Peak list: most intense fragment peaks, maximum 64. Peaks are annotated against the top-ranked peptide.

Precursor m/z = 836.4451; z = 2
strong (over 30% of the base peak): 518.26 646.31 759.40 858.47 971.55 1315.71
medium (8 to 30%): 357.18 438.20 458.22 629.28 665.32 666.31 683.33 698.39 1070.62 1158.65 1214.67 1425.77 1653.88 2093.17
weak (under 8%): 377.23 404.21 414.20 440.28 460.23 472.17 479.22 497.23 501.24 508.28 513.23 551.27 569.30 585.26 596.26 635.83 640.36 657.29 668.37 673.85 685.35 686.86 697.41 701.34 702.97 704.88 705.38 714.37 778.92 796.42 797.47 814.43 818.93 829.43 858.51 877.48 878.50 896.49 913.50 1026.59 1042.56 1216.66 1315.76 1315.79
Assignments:
759.40 y7
971.55 y9
858.47 y8
646.31 y6
518.26 y5
1315.71 y13
1425.77 y14-H2O
683.33 b7-H2O
1214.67 y12
1070.62 y10
629.28 y6-NH3
458.22 b4
357.18 b3
814.43 b8
1026.59 b10
497.23 b5-H2O
778.92 y15(2+)
701.34 b7
913.50 b9
404.21 y3
796.42 b8-H2O
Putative peptide: DLQTGSVLVLQGGEQK (confident, 99%)
PTMs: none | Calculated mass: 1670.8839 Da | Intensity explained: 66% | Bonds covered: 10 of 15 | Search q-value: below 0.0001 | Measured neutral mass: 1670.876 Da | Order taken from the database: L2-Q3, G5-S6, E14-K16

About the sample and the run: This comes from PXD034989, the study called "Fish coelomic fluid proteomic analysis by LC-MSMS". Proteolysis: trypsin. The mass spectrometer was timsTOF Pro.